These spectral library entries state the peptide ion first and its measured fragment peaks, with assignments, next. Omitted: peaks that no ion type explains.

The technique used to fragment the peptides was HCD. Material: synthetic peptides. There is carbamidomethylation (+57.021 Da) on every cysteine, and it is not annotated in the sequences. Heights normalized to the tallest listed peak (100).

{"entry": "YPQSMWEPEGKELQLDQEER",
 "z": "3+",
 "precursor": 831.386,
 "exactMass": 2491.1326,
 "msms": [[136.076,75.1,"immonium Y"],[159.092,56.0,"immonium W"],[175.119,42.2,"y1"],[186.124,36.7,"internal GK"],[198.124,19.5,"internal PQ-28"],[199.108,22.0,"internal EP-28"],[216.099,19.9,"internal QS"],[226.118,71.7,"internal PQ"],[227.102,25.8,"internal EP"],[233.128,42.7,"a2"],[261.123,25.0,"b2"],[284.125,17.9,"internal PEG"],[290.132,10.2,"internal MW-28"],[295.140,21.6,"internal PQS-18"],[297.155,11.5,"internal EGK-18"],[304.161,48.2,"y2"],[313.151,48.0,"internal PQS"],[315.167,13.4,"internal EGK"],[316.129,24.6,"internal WE"],[318.128,14.3,"internal MW"],[329.127,9.5,"internal QSM-18"],[347.138,11.4,"internal QSM"],[389.182,16.1,"b3"],[405.160,15.9,"internal SMW"],[412.221,35.9,"internal PEGK"],[433.203,11.7,"y3"],[444.192,20.0,"internal PQSM"],[458.203,9.5,"b4-18"],[476.213,15.8,"b4"],[534.203,11.1,"internal SMWE"],[541.261,17.9,"internal PEGKE"],[543.253,11.1,"y4-18"],[544.240,13.2,"y4-17"],[561.263,100.0,"y4"],[654.348,17.7,"internal PEGKEL"],[672.843,17.6,"y11^2"],[676.289,62.8,"y5"],[759.314,18.4,"internal PQSMWE"],[776.889,10.9,"y13-18^2"],[777.378,13.6,"y13-17^2"],[785.890,68.6,"y13^2"],[789.374,80.1,"y6"],[841.408,15.5,"y14-18^2"],[899.427,10.5,"y7-18"],[900.408,24.0,"y7-17"],[917.433,68.9,"y7"],[922.379,14.1,"b7"],[1030.517,82.5,"y8"],[1052.481,10.7,"y17^2"],[1141.547,12.5,"y9-18"],[1159.560,69.6,"y9"],[1287.656,10.0,"y10"],[1344.672,28.9,"y11"],[1570.775,50.3,"y13"]]}
P(correct): 99%